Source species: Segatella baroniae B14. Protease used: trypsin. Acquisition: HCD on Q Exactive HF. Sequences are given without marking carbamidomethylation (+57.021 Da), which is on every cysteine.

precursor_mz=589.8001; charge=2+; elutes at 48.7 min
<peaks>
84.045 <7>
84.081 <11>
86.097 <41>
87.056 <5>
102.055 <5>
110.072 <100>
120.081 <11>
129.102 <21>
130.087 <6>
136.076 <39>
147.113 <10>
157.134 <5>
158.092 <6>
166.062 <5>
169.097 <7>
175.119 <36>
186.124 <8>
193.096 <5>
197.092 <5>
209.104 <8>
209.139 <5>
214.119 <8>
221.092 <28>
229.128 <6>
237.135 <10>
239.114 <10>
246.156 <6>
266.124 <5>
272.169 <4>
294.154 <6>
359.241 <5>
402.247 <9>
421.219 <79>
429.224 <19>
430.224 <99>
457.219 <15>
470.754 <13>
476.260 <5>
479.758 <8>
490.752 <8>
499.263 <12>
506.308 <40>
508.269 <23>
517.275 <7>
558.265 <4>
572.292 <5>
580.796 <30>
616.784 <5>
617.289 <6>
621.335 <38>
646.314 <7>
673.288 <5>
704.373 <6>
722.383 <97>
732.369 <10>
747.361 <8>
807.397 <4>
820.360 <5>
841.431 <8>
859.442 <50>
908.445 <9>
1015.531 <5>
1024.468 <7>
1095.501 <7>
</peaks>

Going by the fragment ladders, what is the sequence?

From precursor m/z 589.8001 and charge 2+, the neutral mass comes to 1177.586 Da.

y ions read from the C-terminal end; the starting point is water plus a proton (19.018):
y1 175.119: +156.101 = R
y2 246.156: +71.037 = A
y3 359.241: +113.085 = L/I
y4 506.308: +147.067 = F
y5 621.335: +115.027 = D
y6 722.383: +101.048 = T
y7 859.442: +137.059 = H
y(n) 1015.531: +156.089 = possibly R, or G + V
Subtracting the last y ion from MH+: 163.06 = Y

The b series goes from the N-terminus, and its starting value is a proton (1.007):
b2 221.092: +220.085 = possibly G + Y
b4 457.219: +236.127 = possibly H + V
b5 558.265: +101.046 = T
b6 673.288: +115.023 = D
b7 820.360: +147.072 = F
Last b ion to MH+ minus water: 340.22 = a gap, not read here

Given the precursor mass, the b ion at 221.092 and the y ion at 1015.531 break bonds that are 57.02 apart: G
Given the precursor mass, the b ion at 221.092 and the y ion at 859.442 break bonds that are 99.07 apart: V

Match = YGVHTDFIAR, mass (calc.) = 1177.588 Da. Note that the steps do not separate L from I.

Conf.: 0.99
Ions assigned:
175.119: y1
246.156: y2
359.241: y3
506.308: y4
621.335: y5
722.383: y6
859.442: y7
430.224: y7(2+)
479.758: y8(2+)
1015.531: y9
508.269: y9(2+)
221.092: b2
457.219: b4
558.265: b5
673.288: b6
820.360: b7
158.092: y1-NH3
229.128: y2-NH3
704.373: y6-H2O
841.431: y7-H2O
421.219: y7-H2O(2+)
470.754: y8-H2O(2+)
499.263: y9-H2O(2+)
193.096: a2
429.224: a4
580.796: precursor-H2O(2+)
209.139: internal-VH-CO
237.135: internal-VH
239.114: internal-HT
294.154: internal-GVH
86.097: immonium L/I
110.072: immonium H
120.081: immonium F
136.076: immonium Y